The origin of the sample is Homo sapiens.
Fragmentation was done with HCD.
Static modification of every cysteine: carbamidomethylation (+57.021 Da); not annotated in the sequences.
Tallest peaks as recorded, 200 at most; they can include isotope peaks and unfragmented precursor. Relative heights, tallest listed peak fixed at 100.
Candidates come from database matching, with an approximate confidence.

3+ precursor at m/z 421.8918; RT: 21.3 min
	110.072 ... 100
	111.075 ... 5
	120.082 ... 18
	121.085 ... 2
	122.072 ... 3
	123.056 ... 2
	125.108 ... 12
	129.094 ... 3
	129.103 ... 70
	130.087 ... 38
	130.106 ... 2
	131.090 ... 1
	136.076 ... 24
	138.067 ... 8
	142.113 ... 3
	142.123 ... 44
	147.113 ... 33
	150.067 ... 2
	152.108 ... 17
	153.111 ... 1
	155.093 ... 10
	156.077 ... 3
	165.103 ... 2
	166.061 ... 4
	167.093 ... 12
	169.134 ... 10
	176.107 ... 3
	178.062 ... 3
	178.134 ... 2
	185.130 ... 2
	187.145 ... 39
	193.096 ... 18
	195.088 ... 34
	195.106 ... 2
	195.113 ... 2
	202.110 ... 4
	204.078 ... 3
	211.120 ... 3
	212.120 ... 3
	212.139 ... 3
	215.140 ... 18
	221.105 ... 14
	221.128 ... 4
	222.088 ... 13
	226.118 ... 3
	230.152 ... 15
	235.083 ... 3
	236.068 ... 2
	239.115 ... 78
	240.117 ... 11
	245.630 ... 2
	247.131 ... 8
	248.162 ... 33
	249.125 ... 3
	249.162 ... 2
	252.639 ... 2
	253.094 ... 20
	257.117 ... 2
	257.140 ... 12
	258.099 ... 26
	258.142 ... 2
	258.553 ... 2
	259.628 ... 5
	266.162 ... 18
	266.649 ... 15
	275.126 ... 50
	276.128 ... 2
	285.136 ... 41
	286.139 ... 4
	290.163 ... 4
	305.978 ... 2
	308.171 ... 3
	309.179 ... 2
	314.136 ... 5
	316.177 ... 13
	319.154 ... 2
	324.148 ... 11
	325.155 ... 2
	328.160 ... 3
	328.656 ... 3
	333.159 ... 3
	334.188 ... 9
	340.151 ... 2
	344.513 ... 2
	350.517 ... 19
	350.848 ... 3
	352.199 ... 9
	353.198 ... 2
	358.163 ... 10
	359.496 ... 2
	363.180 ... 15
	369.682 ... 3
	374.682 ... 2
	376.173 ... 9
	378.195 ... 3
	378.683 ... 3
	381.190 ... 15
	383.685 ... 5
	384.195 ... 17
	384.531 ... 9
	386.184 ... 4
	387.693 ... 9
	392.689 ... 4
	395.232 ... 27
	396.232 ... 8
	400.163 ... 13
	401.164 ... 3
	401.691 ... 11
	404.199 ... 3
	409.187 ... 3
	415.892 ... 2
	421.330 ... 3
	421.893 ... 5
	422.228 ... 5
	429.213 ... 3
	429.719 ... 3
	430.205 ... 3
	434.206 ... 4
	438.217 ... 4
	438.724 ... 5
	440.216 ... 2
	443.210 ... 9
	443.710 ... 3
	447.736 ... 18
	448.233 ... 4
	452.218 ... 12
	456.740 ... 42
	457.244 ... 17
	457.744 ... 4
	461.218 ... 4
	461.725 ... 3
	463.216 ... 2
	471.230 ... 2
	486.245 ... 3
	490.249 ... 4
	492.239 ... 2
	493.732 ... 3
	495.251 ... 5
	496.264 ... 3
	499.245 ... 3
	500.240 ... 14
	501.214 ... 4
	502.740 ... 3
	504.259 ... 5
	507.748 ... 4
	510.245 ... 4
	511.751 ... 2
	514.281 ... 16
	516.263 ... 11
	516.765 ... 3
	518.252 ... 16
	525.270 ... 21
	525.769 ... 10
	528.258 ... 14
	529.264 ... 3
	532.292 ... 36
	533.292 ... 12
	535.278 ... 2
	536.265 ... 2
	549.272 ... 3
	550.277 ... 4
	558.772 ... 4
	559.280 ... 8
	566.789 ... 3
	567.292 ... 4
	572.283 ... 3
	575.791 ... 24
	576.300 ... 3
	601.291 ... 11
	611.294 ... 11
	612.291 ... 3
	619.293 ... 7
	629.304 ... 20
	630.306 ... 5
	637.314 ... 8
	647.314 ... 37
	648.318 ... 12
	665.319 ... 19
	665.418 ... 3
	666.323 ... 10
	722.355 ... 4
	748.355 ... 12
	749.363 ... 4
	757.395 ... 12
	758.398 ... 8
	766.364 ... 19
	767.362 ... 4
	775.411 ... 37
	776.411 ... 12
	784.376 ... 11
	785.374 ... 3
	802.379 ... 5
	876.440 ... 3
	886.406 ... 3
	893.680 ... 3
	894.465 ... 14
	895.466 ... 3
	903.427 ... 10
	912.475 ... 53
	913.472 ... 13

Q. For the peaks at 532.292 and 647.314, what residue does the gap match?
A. The distance between the peaks is 115.022, which fits the residue mass of aspartate (D), 115.027.

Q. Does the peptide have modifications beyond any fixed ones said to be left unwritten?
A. No.

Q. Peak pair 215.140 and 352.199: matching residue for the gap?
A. The separation is 137.059, consistent with histidine (H) at residue mass 137.059.

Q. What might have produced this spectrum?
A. LTHHKDHFTK
Conf.: 0.99

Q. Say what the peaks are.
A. y1 +K (147.113), y2 +T (248.162), y3 +F (395.232), y4 +H (532.292), y4++ (266.649), y5 +D (647.314), y6 +K (775.411), y7 +H (912.475), y7++ (456.740), y8++ +H (525.270), y8+++ (350.517), y9++ +T (575.791), y9+++ (384.195), b2 +LT (215.140), b3 +H (352.199), b5++ +HK (309.179), b9++ (559.280), y1-H2O (129.103), y1-NH3 (130.087), y2-H2O (230.152), y4-H2O (514.281), y5-H2O (629.304), y6-H2O (757.395), y7-H2O (894.465), y7-H2O++ (447.736), y8-H2O++ (516.263), y9-H2O++ (566.789), b3-H2O (334.188), b8-NH3++ (500.240), b9-H2O++ (550.277), a2 (187.145), precursor-H2O+++ (415.892), precursor+++ (421.893), int(TH-CO) (211.120), int(TH-H2O) (221.105), int(FT-CO) (221.128), int(TH) (239.115), int(HH-CO) (247.131), int(FT) (249.125), int(DH) (253.094), int(HF-CO) (257.140), int(HK) (266.162), int(HH) (275.126), int(HF) (285.136), int(THH-H2O) (358.163), int(THH) (376.173), int(HKD) (381.190), int(HFT) (386.184), int(DHF) (400.163), int(DHFT) (501.214), int(HHKD) (518.252), int(KDHF) (528.258), Imm-H (110.072), Imm-F (120.082), Imm-H isotope (111.075), Imm-F isotope (121.085), y1-H2O isotope (130.106), y1-NH3 isotope (131.090), int(TH) isotope (240.117), int(HF-CO) isotope (258.142), int(HH) isotope (276.128), int(HF) isotope (286.139), y8+++ isotope (350.848), y9+++ isotope (384.531), y3 isotope (396.232), int(DHF) isotope (401.164), precursor+++ isotope (422.228), y7-H2O++ isotope (448.233), y7++ isotope (457.244), y7++ 2nd isotope (457.744), y8-H2O++ isotope (516.765), y8++ isotope (525.769), int(KDHF) isotope (529.264), y4 isotope (533.292), y5-H2O isotope (630.306), y5 isotope (648.318), y6-H2O isotope (758.398), y6 isotope (776.411), y7-H2O isotope (895.466), y7 isotope (913.472)